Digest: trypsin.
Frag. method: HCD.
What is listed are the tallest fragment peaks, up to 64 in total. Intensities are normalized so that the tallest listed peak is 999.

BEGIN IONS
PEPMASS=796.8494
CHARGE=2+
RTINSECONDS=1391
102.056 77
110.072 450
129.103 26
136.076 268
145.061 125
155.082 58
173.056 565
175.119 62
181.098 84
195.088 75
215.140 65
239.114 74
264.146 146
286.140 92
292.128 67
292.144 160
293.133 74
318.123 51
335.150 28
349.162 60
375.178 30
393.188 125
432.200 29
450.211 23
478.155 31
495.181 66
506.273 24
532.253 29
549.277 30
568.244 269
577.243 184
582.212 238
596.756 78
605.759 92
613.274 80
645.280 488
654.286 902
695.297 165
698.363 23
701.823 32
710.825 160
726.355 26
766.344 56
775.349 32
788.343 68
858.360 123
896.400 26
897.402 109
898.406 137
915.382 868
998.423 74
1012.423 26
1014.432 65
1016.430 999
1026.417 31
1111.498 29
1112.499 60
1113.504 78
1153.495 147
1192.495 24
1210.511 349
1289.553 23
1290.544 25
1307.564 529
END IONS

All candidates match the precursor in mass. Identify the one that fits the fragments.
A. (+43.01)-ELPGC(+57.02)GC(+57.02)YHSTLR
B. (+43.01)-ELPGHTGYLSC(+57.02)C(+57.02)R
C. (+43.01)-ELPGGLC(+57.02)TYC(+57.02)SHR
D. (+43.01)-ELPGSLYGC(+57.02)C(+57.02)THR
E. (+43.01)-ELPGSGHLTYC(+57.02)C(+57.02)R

B; (+43.01)-ELPGHTGYLSC(+57.02)C(+57.02)R.

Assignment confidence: good, 90%
Ions assigned:
102.056: Imm-E
110.072: Imm-H
136.076: Imm-Y
145.061: a1
155.082: int. PG
173.056: b1
175.119: y1
195.088: int. GH
239.114: int. HT
286.140: b2
318.123: y2-NH3
335.150: y2
393.188: int. PGHT
450.211: int. PGHTG
478.155: y3-NH3
495.181: y3
568.244: y9-H2O++
577.243: y9++
582.212: y4
596.756: y10-H2O++
605.759: y10++
613.274: int. PGHTGY
645.280: y11-H2O++
654.286: y11++
695.297: y5
701.823: y12-H2O++
710.825: y12++
788.343: precursor-NH3++
858.360: y6
898.406: b8
915.382: y7
998.423: y8-H2O
1016.430: y8
1153.495: y9
1192.495: y10-H2O
1210.511: y10
1289.553: y11-H2O
1290.544: y11-NH3
1307.564: y11